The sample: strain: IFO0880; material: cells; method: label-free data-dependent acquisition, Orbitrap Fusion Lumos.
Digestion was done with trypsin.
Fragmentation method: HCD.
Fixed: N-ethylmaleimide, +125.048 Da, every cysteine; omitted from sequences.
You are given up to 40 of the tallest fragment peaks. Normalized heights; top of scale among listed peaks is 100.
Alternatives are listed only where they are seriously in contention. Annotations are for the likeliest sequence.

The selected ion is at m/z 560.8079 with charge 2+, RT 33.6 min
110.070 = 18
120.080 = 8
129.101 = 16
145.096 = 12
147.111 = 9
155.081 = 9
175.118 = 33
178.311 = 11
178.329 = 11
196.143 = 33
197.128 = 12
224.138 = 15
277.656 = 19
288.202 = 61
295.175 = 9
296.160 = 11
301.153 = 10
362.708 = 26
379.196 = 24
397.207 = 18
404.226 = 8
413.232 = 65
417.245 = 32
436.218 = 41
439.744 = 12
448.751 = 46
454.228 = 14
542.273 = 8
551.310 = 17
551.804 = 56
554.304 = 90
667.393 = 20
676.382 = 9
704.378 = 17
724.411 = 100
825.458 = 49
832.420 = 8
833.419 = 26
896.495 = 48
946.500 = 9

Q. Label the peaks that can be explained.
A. 175.118 = y1, 288.202 = y2, 417.245 = y3, 554.304 = y4, 667.393 = y5, 724.411 = y6, 362.708 = y6^2, 825.458 = y7, 413.232 = y7^2, 896.495 = y8, 448.751 = y8^2, 296.160 = b3, 397.207 = b4, 454.228 = b5, 704.378 = b7, 833.419 = b8, 946.500 = b9, 404.226 = y7-H2O^2, 439.744 = y8-H2O^2, 379.196 = b4-H2O, 436.218 = b5-H2O, 197.128 = a2, 676.382 = a7, 551.804 = p-H2O^2, 110.070 = imm(H)

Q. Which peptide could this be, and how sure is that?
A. (pyro)-QIATGLHEIR (99%)